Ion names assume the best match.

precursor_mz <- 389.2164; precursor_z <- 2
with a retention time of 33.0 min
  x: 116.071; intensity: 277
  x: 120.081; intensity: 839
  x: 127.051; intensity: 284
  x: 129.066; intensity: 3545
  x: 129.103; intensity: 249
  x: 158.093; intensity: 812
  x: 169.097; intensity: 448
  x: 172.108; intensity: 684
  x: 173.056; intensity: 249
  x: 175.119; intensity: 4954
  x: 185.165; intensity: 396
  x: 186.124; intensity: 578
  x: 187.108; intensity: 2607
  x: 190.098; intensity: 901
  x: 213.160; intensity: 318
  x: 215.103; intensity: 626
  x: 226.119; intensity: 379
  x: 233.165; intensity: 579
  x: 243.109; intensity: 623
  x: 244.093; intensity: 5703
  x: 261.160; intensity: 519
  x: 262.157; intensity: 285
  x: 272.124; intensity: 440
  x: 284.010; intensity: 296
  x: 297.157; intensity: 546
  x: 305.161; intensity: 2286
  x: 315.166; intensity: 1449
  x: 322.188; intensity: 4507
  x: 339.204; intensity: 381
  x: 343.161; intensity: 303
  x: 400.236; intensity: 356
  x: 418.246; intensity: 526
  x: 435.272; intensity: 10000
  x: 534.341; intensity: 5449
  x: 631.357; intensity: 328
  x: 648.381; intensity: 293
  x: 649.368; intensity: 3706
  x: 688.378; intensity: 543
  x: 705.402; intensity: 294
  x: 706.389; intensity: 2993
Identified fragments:
120.081  immonium F
129.066  b2
158.093  y1-NH3
173.056  GN[Deamidated] internal
175.119  y1
185.165  VI-CO internal
187.108  N[Deamidated]V-CO internal
213.160  VI internal
215.103  N[Deamidated]V internal
233.165  IF-CO internal
244.093  b3
261.160  IF internal
272.124  GN[Deamidated]V internal
305.161  y2-NH3
315.166  a4
322.188  y2
343.161  b4
418.246  y3-NH3
435.272  y3
534.341  y4
649.368  y5
706.389  y6
Assignment: AGN[Deamidated]VIFR
Confidence: 0.99
Elemental formula: C35H56N10O10 | Calculated monoisotopic mass: 776.4181 Da | From protein: Succinyl-CoA:3-ketoacid coenzyme A transferase 1, mitochondrial (OXCT1, P55809) | Observed mass: 776.418 Da | Stretches of unproven order: none

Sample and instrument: The sample derives from Homo sapiens. For digestion, trypsin was used. Peptide fragmentation: HCD.